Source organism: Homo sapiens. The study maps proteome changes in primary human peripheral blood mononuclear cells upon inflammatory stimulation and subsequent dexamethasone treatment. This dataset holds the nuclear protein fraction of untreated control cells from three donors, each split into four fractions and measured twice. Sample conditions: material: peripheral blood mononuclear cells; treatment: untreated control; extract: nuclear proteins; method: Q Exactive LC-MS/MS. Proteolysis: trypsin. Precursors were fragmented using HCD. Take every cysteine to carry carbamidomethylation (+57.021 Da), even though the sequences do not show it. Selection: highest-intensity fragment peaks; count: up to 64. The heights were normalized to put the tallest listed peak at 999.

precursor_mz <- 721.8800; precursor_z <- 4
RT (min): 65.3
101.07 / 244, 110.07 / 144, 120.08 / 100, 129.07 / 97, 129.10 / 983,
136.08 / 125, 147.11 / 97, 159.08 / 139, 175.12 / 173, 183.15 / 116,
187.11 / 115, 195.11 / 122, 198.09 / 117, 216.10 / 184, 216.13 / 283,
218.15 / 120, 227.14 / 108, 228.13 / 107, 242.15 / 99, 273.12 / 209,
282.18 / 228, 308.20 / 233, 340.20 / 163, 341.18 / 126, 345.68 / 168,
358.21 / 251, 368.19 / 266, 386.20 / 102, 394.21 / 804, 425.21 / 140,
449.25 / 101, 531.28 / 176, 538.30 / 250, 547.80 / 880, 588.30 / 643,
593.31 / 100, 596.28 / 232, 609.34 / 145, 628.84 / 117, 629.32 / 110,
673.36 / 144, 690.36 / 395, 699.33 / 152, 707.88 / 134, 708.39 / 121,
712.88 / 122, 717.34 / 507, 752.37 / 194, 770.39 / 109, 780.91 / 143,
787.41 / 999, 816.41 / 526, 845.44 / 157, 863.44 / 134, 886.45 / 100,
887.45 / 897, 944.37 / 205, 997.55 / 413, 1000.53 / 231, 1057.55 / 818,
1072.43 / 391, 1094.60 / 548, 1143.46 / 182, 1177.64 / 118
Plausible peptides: {"VSKPSQLQAHTPASQQ(deam)TPPLPPYASPR": 0.70, "VSKPSQLQAHTPASQQTPPLPPYASPR with an M+1 precursor": 0.10, "VSKPSQLQAHTPASQ(deam)QTPPLPPYASPR": 0.05}
Protein match: Paired amphipathic helix protein Sin3a (SIN3A, Q96ST3)
Residues: 250-276
Annotated peaks (first sequence): 101.07 (immonium Q), 110.07 (immonium H), 136.08 (immonium Y), 159.08 (int(AS)), 175.12 (y(1)+), 187.11 (b(2)+), 195.11 (int(PP)), 198.09 (int(SQ-H2O)), 216.10 (int(SQ)), 216.13 (int(SK)), 242.15 (int(QL)), 308.20 (int(PPL)), 345.68 (y(6)++), 394.21 (y(7)++), 449.25 (b(13)+++), 547.80 (y(10)++), 593.31 (y(5)+), 609.34 (b(6)-H2O+), 628.84 (b(12)-H2O++), 673.36 (b(13)++), 690.36 (y(6)+), 707.88 (b(14)-H2O++), 780.91 (b(15)++), 787.41 (y(7)+), 845.44 (b(16)++), 887.45 (b(17)-NH3++), 997.55 (y(9)+), 1094.60 (y(10)+), 1177.64 (b(11)+)